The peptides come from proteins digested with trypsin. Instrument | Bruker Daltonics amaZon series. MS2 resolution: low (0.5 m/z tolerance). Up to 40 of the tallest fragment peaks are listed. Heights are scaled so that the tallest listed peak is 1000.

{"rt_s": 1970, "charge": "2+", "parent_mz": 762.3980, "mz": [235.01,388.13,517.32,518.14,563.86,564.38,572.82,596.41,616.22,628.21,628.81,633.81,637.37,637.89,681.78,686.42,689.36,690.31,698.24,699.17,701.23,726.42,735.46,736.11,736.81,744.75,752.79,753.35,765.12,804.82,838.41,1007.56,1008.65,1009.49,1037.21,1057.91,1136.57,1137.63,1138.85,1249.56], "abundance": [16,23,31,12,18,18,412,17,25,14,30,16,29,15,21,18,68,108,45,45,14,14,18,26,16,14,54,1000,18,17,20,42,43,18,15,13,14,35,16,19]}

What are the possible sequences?
1. YSEHPSHQAVLQK (high)

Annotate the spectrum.
y3: 388.13
b4: 517.32
b4 isotope: 518.14
y10^2: 572.82
y11^2: 637.37
b12^2: 689.36
p-H2O^2: 753.35
y9: 1007.56
b11: 1249.56

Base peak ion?
Identity of m/z 753.35: p-H2O^2 - the whole peptide after loss of water.

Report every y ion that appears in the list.
y3, y9, y10 and y11.

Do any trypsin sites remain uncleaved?
Zero missed sites.